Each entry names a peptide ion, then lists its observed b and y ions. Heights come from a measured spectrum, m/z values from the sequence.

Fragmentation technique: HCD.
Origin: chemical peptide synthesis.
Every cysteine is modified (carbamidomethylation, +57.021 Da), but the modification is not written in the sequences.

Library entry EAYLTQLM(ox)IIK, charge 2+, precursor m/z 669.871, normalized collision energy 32
-----
	{862.507, 999} <y(7)>
	{201.087, 549} <b(2)>
	{364.150, 430} <b(3)>
	{975.591, 340} <y(8)>
	{761.459, 310} <y(6)>
	{633.400, 280} <y(5)>
	{147.113, 270} <y(1)>
	{520.316, 200} <y(4)>
	{260.197, 150} <y(2)>
	{373.281, 120} <y(3)>
	{1138.654, 110} <y(9)>
	{431.757, 50} <y(7)++>
	{477.234, 40} <b(4)>
	{569.831, 10} <y(9)++>
	{578.282, 10} <b(5)>
-----

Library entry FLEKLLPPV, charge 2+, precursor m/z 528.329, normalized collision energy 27
-----
	{312.192, 999} <y(3)>
	{744.465, 559} <b(6)>
	{215.139, 400} <y(2)>
	{795.497, 240} <y(7)>
	{841.518, 230} <b(7)>
	{421.263, 180} <b(7)++>
	{261.160, 120} <b(2)>
	{631.381, 110} <b(5)>
	{469.789, 40} <b(8)++>
	{666.455, 40} <y(6)>
	{908.582, 40} <y(8)>
	{390.202, 30} <b(3)>
	{518.297, 30} <b(4)>
	{425.276, 20} <y(4)>
-----

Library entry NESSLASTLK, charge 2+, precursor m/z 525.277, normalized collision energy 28
-----
	{806.462, 999} <y(8)>
	{244.093, 490} <b(2)>
	{719.430, 300} <y(7)>
	{519.314, 280} <y(5)>
	{632.398, 150} <y(6)>
	{448.277, 140} <y(4)>
	{331.125, 60} <b(3)>
	{147.113, 50} <y(1)>
	{361.245, 40} <y(3)>
	{935.504, 40} <y(9)>
	{260.197, 30} <y(2)>
-----

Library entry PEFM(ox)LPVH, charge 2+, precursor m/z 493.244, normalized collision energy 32
-----
	{156.077, 999} <y(1)>
	{352.198, 569} <y(3)>
	{227.103, 390} <b(2)>
	{759.386, 230} <y(6)>
	{521.206, 180} <b(4)>
	{634.291, 170} <b(5)>
	{465.282, 160} <y(4)>
	{888.428, 140} <y(7)>
	{374.171, 130} <b(3)>
	{612.317, 90} <y(5)>
	{255.145, 60} <y(2)>
	{731.343, 40} <b(6)>
	{380.197, 30} <y(6)++>
	{830.412, 30} <b(7)>
-----

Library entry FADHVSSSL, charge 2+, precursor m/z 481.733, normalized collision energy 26
-----
	{132.102, 999} <y(1)>
	{831.363, 799} <b(8)>
	{219.134, 589} <y(2)>
	{744.331, 509} <b(7)>
	{657.299, 370} <b(6)>
	{570.267, 350} <b(5)>
	{815.389, 140} <y(8)>
	{471.199, 130} <b(4)>
	{306.166, 90} <y(3)>
	{219.113, 70} <b(2)>
-----

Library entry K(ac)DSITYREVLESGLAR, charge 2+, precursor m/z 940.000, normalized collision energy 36
-----
	{797.433, 999} <y(14)++>
	{175.119, 490} <y(1)>
	{503.294, 450} <y(5)>
	{286.140, 340} <b(2)>
	{373.172, 320} <b(3)>
	{1376.706, 290} <b(11)>
	{973.531, 220} <y(9)>
	{844.489, 170} <y(8)>
	{745.420, 150} <y(7)>
	{632.336, 120} <y(6)>
	{416.262, 80} <y(4)>
	{1035.510, 80} <b(8)>
	{486.256, 70} <b(4)>
	{518.259, 70} <b(8)++>
	{1520.759, 70} <b(13)>
	{567.793, 40} <b(9)++>
	{697.375, 40} <y(12)++>
	{1704.880, 40} <b(15)>
	{246.156, 30} <y(2)>
	{906.468, 30} <b(7)>
	{1134.579, 30} <b(9)>
	{1247.663, 20} <b(10)>
-----

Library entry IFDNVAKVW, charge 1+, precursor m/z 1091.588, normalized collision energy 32
-----
	{887.499, 999} <b(8)>
	{589.298, 709} <b(5)>
	{490.230, 440} <b(4)>
	{432.261, 330} <y(3)>
	{660.335, 290} <b(6)>
	{503.298, 260} <y(4)>
	{261.160, 210} <b(2)>
	{788.430, 210} <b(7)>
	{376.187, 190} <b(3)>
	{304.166, 130} <y(2)>
	{716.409, 60} <y(6)>
	{205.097, 40} <y(1)>
-----

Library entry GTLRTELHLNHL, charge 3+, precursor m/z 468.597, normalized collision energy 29
-----
	{568.315, 999} <b(10)++>
	{658.352, 942} <b(6)>
	{132.102, 885} <y(1)>
	{771.436, 840} <b(7)>
	{317.177, 636} <y(5)++>
	{454.751, 624} <b(8)++>
	{623.357, 556} <y(10)++>
	{636.844, 522} <b(11)++>
	{496.288, 477} <y(4)>
	{269.161, 329} <y(2)>
	{383.204, 307} <y(3)>
	{373.719, 284} <y(6)++>
	{511.293, 284} <b(9)++>
	{633.347, 250} <y(5)>
	{1135.622, 170} <b(10)>
	{908.495, 125} <b(8)>
	{159.076, 114} <b(2)>
	{566.815, 102} <y(9)++>
	{1021.579, 91} <b(9)>
-----

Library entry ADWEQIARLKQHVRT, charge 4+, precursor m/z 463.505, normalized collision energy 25
-----
	{555.650, 999} <y(13)+++>
	{593.992, 470} <y(14)+++>
	{493.623, 250} <y(12)+++>
	{187.071, 150} <b(2)>
	{675.410, 130} <y(11)++>
	{739.931, 100} <y(12)++>
	{450.609, 80} <y(11)+++>
	{611.381, 60} <y(10)++>
	{554.839, 40} <y(9)++>
	{407.923, 20} <y(10)+++>
	{512.294, 20} <y(4)>
	{640.353, 20} <y(5)>
	{370.228, 10} <y(9)+++>
	{373.151, 10} <b(3)>
-----

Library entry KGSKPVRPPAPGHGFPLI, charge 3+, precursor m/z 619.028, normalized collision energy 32
-----
	{757.423, 999} <b(15)++>
	{342.239, 509} <y(3)>
	{683.889, 410} <b(14)++>
	{401.251, 130} <b(4)>
	{245.186, 110} <y(2)>
	{655.378, 90} <b(13)++>
	{132.102, 70} <y(1)>
	{586.849, 70} <b(12)++>
	{727.917, 50} <y(14)++>
	{489.307, 40} <y(4)>
	{862.491, 40} <b(17)++>
	{186.124, 30} <b(2)>
	{273.156, 30} <b(3)>
	{377.240, 30} <b(7)++>
	{509.811, 30} <b(10)++>
	{679.391, 30} <y(13)++>
	{863.991, 30} <y(17)++>
	{753.473, 20} <b(7)>
	{1018.616, 20} <b(10)>
	{683.388, 10} <y(6)>
	{740.409, 10} <y(7)>
	{837.462, 10} <y(8)>
-----

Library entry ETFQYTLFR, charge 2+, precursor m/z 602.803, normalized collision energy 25
-----
	{699.382, 999} <y(5)>
	{536.319, 619} <y(4)>
	{827.441, 350} <y(6)>
	{974.509, 260} <y(7)>
	{322.187, 250} <y(2)>
	{435.271, 210} <y(3)>
	{487.758, 180} <y(7)++>
	{231.098, 120} <b(2)>
	{175.119, 80} <y(1)>
	{414.224, 50} <y(6)++>
	{506.225, 40} <b(4)>
	{378.166, 20} <b(3)>
	{538.282, 20} <y(8)++>
	{669.288, 20} <b(5)>
-----